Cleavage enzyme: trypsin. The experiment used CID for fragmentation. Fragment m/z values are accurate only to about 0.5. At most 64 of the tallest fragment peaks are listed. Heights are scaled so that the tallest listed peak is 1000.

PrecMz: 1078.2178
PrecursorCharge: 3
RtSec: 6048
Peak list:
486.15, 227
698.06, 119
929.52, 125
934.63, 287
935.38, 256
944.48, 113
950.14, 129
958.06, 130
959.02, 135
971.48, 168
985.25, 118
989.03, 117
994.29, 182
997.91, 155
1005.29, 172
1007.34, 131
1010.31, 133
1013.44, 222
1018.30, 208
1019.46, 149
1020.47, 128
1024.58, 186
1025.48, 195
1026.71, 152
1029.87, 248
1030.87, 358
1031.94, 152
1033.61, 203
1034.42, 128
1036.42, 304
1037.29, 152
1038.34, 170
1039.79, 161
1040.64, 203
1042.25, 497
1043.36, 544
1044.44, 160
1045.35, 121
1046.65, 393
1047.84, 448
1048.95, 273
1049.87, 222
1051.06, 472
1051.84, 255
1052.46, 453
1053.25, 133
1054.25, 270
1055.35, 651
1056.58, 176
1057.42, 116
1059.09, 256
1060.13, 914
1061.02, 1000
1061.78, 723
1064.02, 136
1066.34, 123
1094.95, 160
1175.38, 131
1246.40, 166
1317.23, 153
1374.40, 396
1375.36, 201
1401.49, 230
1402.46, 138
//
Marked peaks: {"y(4)": 486.15, "y(8)": 929.52, "y(20)^2": 994.29, "y(21)^2 +A": 1029.87, "b(10)": 1175.38, "b(11) +A": 1246.40, "b(19)^2": 944.48, "y(9)-NH3": 1013.44, "b(21)-H2O^2": 1036.42, "b(27)^2 or b(13)": 1374.40}
Candidate peptides:
#1 DSPLPLYEFLAAGNAAGVTAMLTNNNTPITR [60%]
#2 something unlisted [40%]
Precursor neutral mass: 3231.632 Da